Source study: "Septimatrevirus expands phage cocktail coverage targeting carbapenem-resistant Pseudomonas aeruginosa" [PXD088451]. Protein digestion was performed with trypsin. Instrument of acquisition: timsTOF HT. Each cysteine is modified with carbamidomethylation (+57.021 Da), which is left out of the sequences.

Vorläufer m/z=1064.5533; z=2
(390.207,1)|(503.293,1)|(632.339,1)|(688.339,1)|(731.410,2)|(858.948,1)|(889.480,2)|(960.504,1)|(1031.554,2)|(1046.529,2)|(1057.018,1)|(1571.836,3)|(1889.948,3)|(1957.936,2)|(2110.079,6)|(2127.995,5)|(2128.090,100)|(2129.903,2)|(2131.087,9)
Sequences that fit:
  EPSVSGPGTVSVAASAVELNTR: 0.90
Calculated monoisotopic mass: 2127.0808 Da
Precursor mass error: +5.3 ppm
Explained intensity: 78%
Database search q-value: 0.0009
Fragment matches:
parent	2128.090
y16	1571.836
y8	889.480
y6	731.410
y10	1031.554
y5	632.339
y4	503.293
y9	960.504
y3	390.207